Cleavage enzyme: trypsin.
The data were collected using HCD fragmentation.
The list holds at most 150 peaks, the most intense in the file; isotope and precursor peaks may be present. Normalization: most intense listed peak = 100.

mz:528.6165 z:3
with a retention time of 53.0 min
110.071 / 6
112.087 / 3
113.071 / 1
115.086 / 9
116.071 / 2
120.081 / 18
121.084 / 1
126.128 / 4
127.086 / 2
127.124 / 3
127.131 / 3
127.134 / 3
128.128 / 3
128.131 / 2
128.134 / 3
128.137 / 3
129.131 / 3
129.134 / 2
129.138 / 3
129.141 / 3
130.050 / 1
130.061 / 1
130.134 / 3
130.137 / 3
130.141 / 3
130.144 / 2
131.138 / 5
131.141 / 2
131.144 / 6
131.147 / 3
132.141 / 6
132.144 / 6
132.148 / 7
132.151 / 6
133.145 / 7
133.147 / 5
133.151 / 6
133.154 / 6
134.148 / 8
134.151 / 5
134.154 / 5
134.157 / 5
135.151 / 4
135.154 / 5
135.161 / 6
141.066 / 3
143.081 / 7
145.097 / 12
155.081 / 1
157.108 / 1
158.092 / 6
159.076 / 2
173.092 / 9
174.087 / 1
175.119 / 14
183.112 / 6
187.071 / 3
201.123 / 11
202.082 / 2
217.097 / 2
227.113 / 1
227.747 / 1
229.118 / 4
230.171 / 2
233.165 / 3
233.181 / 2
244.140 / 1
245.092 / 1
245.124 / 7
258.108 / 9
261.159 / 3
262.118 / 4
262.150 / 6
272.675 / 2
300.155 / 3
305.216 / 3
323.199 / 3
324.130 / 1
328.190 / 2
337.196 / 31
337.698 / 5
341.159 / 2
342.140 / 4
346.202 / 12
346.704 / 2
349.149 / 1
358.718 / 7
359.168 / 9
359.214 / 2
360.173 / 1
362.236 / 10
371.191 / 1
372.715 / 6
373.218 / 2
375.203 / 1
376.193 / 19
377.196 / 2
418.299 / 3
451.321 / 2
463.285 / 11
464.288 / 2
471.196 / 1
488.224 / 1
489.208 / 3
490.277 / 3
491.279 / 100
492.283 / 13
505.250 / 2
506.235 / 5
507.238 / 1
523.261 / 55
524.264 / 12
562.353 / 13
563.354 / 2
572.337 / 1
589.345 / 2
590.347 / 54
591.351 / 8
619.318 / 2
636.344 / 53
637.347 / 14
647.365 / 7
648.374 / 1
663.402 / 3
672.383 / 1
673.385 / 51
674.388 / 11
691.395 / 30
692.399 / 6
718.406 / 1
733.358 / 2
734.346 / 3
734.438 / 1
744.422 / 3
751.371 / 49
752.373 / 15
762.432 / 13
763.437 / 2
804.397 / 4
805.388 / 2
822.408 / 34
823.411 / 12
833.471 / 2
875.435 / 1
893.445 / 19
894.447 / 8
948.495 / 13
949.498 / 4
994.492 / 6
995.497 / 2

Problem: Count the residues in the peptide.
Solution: The peptide is 12 residues long.

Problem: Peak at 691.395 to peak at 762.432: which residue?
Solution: A gap of 71.037 fits alanine (A), residue mass 71.037.

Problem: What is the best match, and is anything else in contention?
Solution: (+304.21)-GEVTAADLFNSR
Confidence: 0.99

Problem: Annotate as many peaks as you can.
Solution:
- imm(R-NH3), 112.09
- int(AA-CO), 115.09
- imm(F), 120.08
- imm(F) M+1, 121.08
- tag reporter, 126.13
- tag reporter, 127.12
- tag reporter, 127.13
- tag reporter, 127.13
- tag reporter, 128.13
- tag reporter, 128.13
- tag reporter, 128.13
- tag reporter, 128.14
- tag reporter, 129.13
- tag reporter, 129.13
- tag reporter, 129.14
- tag reporter, 129.14
- tag reporter, 130.13
- tag reporter, 130.14
- tag reporter, 130.14
- tag reporter, 130.14
- tag reporter, 131.14
- tag reporter, 131.14
- tag reporter, 131.14
- tag reporter, 131.15
- tag reporter, 132.14
- tag reporter, 132.14
- tag reporter, 132.15
- tag reporter, 132.15
- tag reporter, 133.15
- tag reporter, 133.15
- tag reporter, 133.15
- tag reporter, 133.15
- tag reporter, 134.15
- tag reporter, 134.15
- tag reporter, 134.15
- tag reporter, 134.16
- tag reporter, 135.15
- tag reporter, 135.15
- tag reporter, 135.16
- int(AA), 143.08
- int(TA-CO), 145.10
- int(TA-H2O), 155.08
- y1-H2O, 157.11
- y1-NH3, 158.09
- int(AD-CO), 159.08
- int(TA), 173.09
- int(NS-CO), 174.09
- y1, 175.12
- int(VT-H2O), 183.11
- int(AD), 187.07
- int(VT), 201.12
- int(NS), 202.08
- int(EV), 229.12
- int(LF-CO), 233.17
- y2-H2O, 244.14
- y2-NH3, 245.12
- int(AAD), 258.11
- int(LF), 261.16
- int(FN), 262.12
- y2, 262.15
- int(ADL), 300.16
- whole tag, 305.22
- int(FNS), 349.15
- y3-NH3, 359.17
- y3-NH3 M+1, 360.17
- b1, 362.24
- int(AADL), 371.19
- int(LFN), 375.20
- y3, 376.19
- y3 M+1, 377.20
- a2, 463.29
- a2 M+1, 464.29
- b2, 491.28
- b2 M+1, 492.28
- y4-H2O, 505.25
- y4-NH3, 506.24
- y4-NH3 M+1, 507.24
- y4, 523.26
- y4 M+1, 524.26
- a3, 562.35
- a3 M+1, 563.35
- b3-H2O, 572.34
- b3, 590.35
- b3 M+1, 591.35
- y5-NH3, 619.32
- y5, 636.34
- y5 M+1, 637.35
- a4, 663.40
- b4-H2O, 673.39
- b4-H2O M+1, 674.39
- b4, 691.40
- b4 M+1, 692.40
- y6-H2O, 733.36
- y6-NH3, 734.35
- a5, 734.44
- b5-H2O, 744.42
- y6, 751.37
- y6 M+1, 752.37
- b5, 762.43
- b5 M+1, 763.44
- y7-H2O, 804.40
- y7-NH3, 805.39
- y7, 822.41
- y7 M+1, 823.41
- b6, 833.47
- y8-H2O, 875.44
- y8, 893.45
- y8 M+1, 894.45
- b7, 948.50
- b7 M+1, 949.50
- y9, 994.49
- y9 M+1, 995.50

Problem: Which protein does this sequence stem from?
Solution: Epiplakin (EPPK1, P58107), residues 1852 to 1863.

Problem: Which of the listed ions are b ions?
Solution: b1, b2, b3, b4, b5, b6 and b7.

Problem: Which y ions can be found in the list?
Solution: y1, y2, y3, y4, y5, y6, y7, y8 and y9.